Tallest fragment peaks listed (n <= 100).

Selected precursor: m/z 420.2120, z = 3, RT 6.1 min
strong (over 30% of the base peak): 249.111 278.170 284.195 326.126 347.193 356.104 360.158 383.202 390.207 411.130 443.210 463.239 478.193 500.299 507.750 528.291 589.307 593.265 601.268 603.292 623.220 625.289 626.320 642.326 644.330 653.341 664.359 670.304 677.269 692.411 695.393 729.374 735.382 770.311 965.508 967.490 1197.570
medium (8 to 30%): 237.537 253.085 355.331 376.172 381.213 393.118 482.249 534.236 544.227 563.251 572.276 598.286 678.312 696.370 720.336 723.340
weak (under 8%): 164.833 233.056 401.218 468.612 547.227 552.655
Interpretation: RPEESAHAYAK
ID confidence: probable, 85%
Modifications: none
Molecular formula: C54H83N17O18
Theoretical neutral mass: 1257.6102 Da
Precursor mass error: +3.2 ppm
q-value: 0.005
Taxon: Flavobacterium johnsoniae
Stretches of unproven order: R1-E3, E4-A6, H7-A8, Y9-K11
Matched peaks: [(381.213, "y3"), (383.202, "b3"), (572.276, "y5-NH3"), (589.307, "y5"), (670.304, "b6"), (729.374, "y7-H2O")]

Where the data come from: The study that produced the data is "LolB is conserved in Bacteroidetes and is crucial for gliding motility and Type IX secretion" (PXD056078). The sample under study is from Flavobacterium johnsoniae. Outer membrane fractions of Flavobacterium johnsoniae wild type and lolA1 or lolB1 deletion strains grown in rich CYE medium were compared by label-free proteomics. The aim was to see which outer membrane proteins and lipoproteins, especially gliding and Type IX secretion components, depend on LolA1 and LolB1. The digest was prepared with trypsin. The mass spectrometer was timsTOF Pro.